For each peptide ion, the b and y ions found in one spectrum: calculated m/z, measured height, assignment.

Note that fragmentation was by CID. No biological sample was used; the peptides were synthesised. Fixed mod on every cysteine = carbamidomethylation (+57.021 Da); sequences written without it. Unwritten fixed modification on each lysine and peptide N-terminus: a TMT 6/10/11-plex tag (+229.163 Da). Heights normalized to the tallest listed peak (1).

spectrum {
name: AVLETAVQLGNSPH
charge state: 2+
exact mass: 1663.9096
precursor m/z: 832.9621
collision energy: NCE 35
Product m/z	I(rel)	ion
253.130	0.22	y2
301.207	0.10	b1
340.162	0.07	y3
400.276	0.19	b2
454.204	0.05	y4
511.226	0.34	y5
512.265	0.09	y10^2
513.360	0.20	b3
624.310	0.35	y6
642.402	0.38	b4
743.450	0.27	b5
752.369	0.12	y7
814.487	0.67	b6
851.437	0.15	y8
913.556	1.00	b7
922.474	0.10	y9
1023.522	0.24	y10
1041.614	0.91	b8
1152.564	0.11	y11
1154.698	0.60	b9
1211.720	0.26	b10
1265.648	0.14	y12
1325.763	0.35	b11
1364.717	0.10	y13
1412.795	0.83	b12
1509.847	0.09	b13
}

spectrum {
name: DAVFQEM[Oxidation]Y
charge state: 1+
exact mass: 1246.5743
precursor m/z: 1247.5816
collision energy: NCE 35
Product m/z	I(rel)	ion
416.234	0.13	b2
458.159	0.01	y3
515.303	0.35	b3
662.371	0.31	b4
733.286	0.04	y5
790.430	0.60	b5
832.355	0.02	y6
903.392	0.12	y7
919.472	1.00	b6
1066.508	0.60	b7
}

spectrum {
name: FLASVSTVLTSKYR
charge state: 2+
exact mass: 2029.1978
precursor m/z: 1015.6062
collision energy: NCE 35
Product m/z	I(rel)	ion
377.239	0.35	b1
490.323	0.48	b2
561.360	0.45	b3
598.864	0.03	y8^2
642.380	0.05	y9^2
648.392	0.54	b4
695.440	0.07	y3
735.430	0.05	y11^2
747.460	0.32	b5
770.948	0.06	y12^2
782.472	0.20	y4
827.490	0.13	y13^2
834.492	0.28	b6
847.019	0.13	b12^2
883.520	0.40	y5
928.550	0.25	b13^2
935.540	0.13	b7
996.604	0.42	y6
1034.608	0.08	b8
1095.672	0.23	y7
1147.692	0.21	b9
1196.720	0.31	y8
1248.740	0.11	b10
1283.752	1.00	y9
1382.820	0.28	y10
1469.853	0.47	y11
1540.890	0.44	y12
1653.974	0.29	y13
1693.030	0.02	b12
1856.093	0.11	b13
}

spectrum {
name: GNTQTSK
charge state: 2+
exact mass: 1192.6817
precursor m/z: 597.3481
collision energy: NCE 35
Product m/z	I(rel)	ion
287.192	0.17	b1
376.276	0.55	y1
401.235	0.38	b2
463.308	0.61	y2
502.282	0.37	b3
564.355	1.00	y3
630.341	0.54	b4
692.414	0.52	y4
731.389	0.36	b5
793.462	0.49	y5
818.421	0.33	b6
907.505	0.31	y6
}

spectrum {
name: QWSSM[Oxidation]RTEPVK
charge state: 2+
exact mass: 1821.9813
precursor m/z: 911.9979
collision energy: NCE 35
Product m/z	I(rel)	ion
376.276	0.33	y1
572.397	1.00	y3
802.487	0.33	y5
1251.599	0.67	b8
}

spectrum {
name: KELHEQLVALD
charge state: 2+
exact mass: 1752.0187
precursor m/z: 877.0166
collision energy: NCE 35
Product m/z	I(rel)	ion
548.332	0.06	b5^2
587.428	0.02	b1
612.361	0.27	b6^2
668.903	0.46	b7^2
716.471	0.03	b2
718.437	0.66	b8^2
753.956	1.00	b9^2
810.498	0.32	b10^2
829.555	0.03	b3
924.479	0.01	y8
966.614	0.03	b4
1095.656	0.04	b5
1223.715	0.01	b6
}

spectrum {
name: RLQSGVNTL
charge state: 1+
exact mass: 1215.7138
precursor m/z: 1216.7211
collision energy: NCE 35
Product m/z	I(rel)	ion
386.271	0.22	b1
499.355	0.18	b2
590.314	0.01	y6
627.414	0.24	b3
714.446	0.13	b4
718.373	0.06	y7
771.467	0.18	b5
831.457	0.12	y8
870.536	0.21	b6
984.579	0.80	b7
1085.626	1.00	b8
}

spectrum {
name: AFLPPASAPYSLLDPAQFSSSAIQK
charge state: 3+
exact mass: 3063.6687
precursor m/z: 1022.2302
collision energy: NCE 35
Product m/z	I(rel)	ion
301.207	0.04	b1
376.276	0.28	y1
448.276	0.18	b2
504.334	0.35	y2
561.360	0.71	b3
612.843	0.02	y9^2
617.418	0.16	y3
658.413	0.06	b4
688.456	0.31	y4
696.888	0.30	y11^2
754.401	0.08	y12^2
775.488	0.19	y5
810.943	0.03	y13^2
826.502	0.11	b6
862.520	0.21	y6
867.485	0.02	y14^2
911.001	0.04	y15^2
913.534	0.25	b7
949.552	0.32	y7
984.572	1.00	b8
1041.059	0.15	y17^2
1076.578	0.02	y18^2
1096.620	0.26	y8
1155.613	0.02	y20^2
1224.679	0.11	y9
1244.688	0.06	b10
1252.665	0.02	y22^2
1295.716	0.04	y10
1392.768	0.33	y11
1444.804	0.06	b12
1507.795	0.27	y12
1557.888	0.11	b13
1620.879	0.07	y13
1672.915	0.51	b14
1841.005	0.01	b16
1969.063	0.01	b17
}

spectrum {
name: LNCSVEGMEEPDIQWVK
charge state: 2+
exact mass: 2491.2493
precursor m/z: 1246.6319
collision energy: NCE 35
Product m/z	I(rel)	ion
376.276	0.23	y1
457.297	0.07	b2
475.344	0.16	y2
617.328	0.10	b3
661.423	0.27	y3
704.360	0.21	b4
789.482	0.15	y4
803.428	0.21	b5
902.566	0.68	y5
932.471	0.54	b6
938.472	0.02	y14^2
989.492	0.27	b7
1017.593	0.07	y6
1018.487	0.05	y15^2
1075.508	0.02	y16^2
1114.646	1.00	y7
1120.533	0.36	b8
1249.575	0.13	b9
1372.731	0.19	y9
1378.618	0.91	b10
1475.671	0.03	b11
1503.771	0.08	y10
1560.793	0.45	y11
1590.698	0.53	b12
1689.836	0.20	y12
1703.782	0.18	b13
1788.904	0.05	y13
1831.840	0.11	b14
1875.936	0.05	y14
}

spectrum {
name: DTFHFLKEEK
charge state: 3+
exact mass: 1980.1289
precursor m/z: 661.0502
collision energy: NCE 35
Product m/z	I(rel)	ion
345.197	0.39	b1
365.690	0.14	b4^2
376.276	0.43	y1
439.224	0.11	b5^2
446.245	0.14	b2
495.766	0.07	b6^2
496.313	0.46	y4^2
505.318	0.39	y2
552.855	0.61	y5^2
593.313	0.29	b3
626.389	0.68	y6^2
634.361	0.46	y3
674.395	0.43	b7^2
694.919	0.54	y7^2
730.372	0.39	b4
738.916	0.57	b8^2
768.453	0.36	y8^2
803.438	0.68	b9^2
818.977	1.00	y9^2
877.441	0.36	b5
990.525	0.18	b6
991.619	0.21	y4
1104.703	0.07	y5
1251.771	0.04	y6
}

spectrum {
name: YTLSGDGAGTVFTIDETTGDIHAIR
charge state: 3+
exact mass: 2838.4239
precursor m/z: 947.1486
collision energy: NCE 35
Product m/z	I(rel)	ion
288.203	0.05	y2
359.240	0.14	y3
393.234	0.05	b1
441.743	0.05	y8^2
492.267	0.05	y9^2
494.281	0.09	b2
496.299	0.28	y4
556.788	0.07	y10^2
607.365	0.30	b3
609.383	0.44	y5
614.302	0.09	y11^2
670.844	0.05	y12^2
694.397	0.16	b4
721.368	0.16	y13^2
724.410	0.23	y6
751.419	0.14	b5
781.432	0.72	y7
794.902	0.16	y14^2
844.436	0.16	y15^2
866.446	0.47	b6
882.479	0.58	y8
894.960	0.12	y16^2
923.467	0.33	b7
958.989	0.05	y18^2
983.527	0.51	y9
987.500	0.21	y19^2
994.504	0.35	b8
1045.013	0.07	y20^2
1051.526	0.21	b9
1073.524	0.07	y21^2
1112.569	0.40	y10
1117.040	0.07	y22^2
1152.573	0.37	b10
1173.582	0.05	y23^2
1224.106	0.07	y24^2
1227.596	1.00	y11
1241.103	0.42	b22^2
1251.642	0.58	b11
1276.621	0.28	b23^2
1333.163	0.44	b24^2
1340.680	0.33	y12
1398.710	0.23	b12
1441.728	0.26	y13
1499.758	0.09	b13
1588.797	0.26	y14
1612.842	0.07	b14
1727.869	0.07	b15
1856.911	0.02	b16
}

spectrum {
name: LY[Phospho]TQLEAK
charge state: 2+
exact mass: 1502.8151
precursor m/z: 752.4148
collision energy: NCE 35
Product m/z	I(rel)	ion
343.254	0.20	b1
345.223	0.01	y4^2
376.276	0.48	y1
447.313	1.00	y2
576.355	0.43	y3
586.284	0.24	b2
687.332	0.11	b3
689.440	0.50	y4
815.390	0.28	b4
817.498	0.15	y5
918.546	0.26	y6
928.474	0.33	b5
1057.517	0.81	b6
1128.554	0.31	b7
1161.575	0.25	y7
}

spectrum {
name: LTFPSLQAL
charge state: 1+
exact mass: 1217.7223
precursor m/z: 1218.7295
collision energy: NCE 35
Product m/z	I(rel)	ion
343.254	0.02	b1
444.302	0.15	b2
591.370	0.58	b3
628.366	0.17	y6
688.423	0.04	b4
775.435	0.33	y7
876.483	0.04	y8
888.539	0.44	b6
1016.598	1.00	b7
1087.635	0.76	b8
}